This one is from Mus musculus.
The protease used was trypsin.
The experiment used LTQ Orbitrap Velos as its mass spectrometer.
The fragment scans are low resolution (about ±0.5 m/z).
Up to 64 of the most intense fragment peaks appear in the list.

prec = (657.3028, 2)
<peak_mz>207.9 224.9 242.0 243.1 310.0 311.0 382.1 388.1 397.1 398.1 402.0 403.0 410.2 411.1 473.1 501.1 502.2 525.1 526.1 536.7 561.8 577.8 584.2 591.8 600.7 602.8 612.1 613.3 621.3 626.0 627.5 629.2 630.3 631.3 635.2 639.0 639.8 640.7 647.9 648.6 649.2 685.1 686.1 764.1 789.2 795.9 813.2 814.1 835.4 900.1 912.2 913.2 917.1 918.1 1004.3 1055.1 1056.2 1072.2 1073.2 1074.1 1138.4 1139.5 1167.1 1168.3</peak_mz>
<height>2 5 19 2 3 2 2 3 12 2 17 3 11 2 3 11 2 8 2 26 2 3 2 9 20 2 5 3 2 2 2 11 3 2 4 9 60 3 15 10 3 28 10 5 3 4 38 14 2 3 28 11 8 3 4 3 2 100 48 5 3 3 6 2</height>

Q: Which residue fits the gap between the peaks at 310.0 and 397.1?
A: A gap of 87.1 fits serine (S), residue mass 87.0.

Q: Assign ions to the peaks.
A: y2 at 310.0, y3 at 397.1, y4 at 525.1, y5 at 685.1, y6 at 813.2, y7 at 912.2, y8 at 1072.2, y8++ at 536.7, y9++ at 600.7, b2 at 242.0, b3 at 402.0, b4 at 501.1, b5 at 629.2, b6 at 789.2, b8 at 1004.3, y9-H2O++ at 591.8, b2-NH3 at 224.9, b5-NH3 at 612.1, a4 at 473.1, y3 isotope at 398.1, b3 isotope at 403.0, b4 isotope at 502.2, y4 isotope at 526.1, b5-NH3 isotope at 613.3, b5 isotope at 630.3, y5 isotope at 686.1, y6 isotope at 814.1, y7 isotope at 913.2, y8 isotope at 1073.2

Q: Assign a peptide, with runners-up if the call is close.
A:
  LQC(+57.02)VQC(+57.02)QSYK - high, 99%

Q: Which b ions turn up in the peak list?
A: b2, b3, b4, b5, b6 and b8.

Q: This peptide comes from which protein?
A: Prostate and testis expressed 6 (Pate6, Q9CQB8), residues 20 to 29; number of other genes with the same peptide: 2.

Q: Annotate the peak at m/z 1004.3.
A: m/z 1004.3, ion b8, the first 8 residues (LQCVQCQS), charge 1+.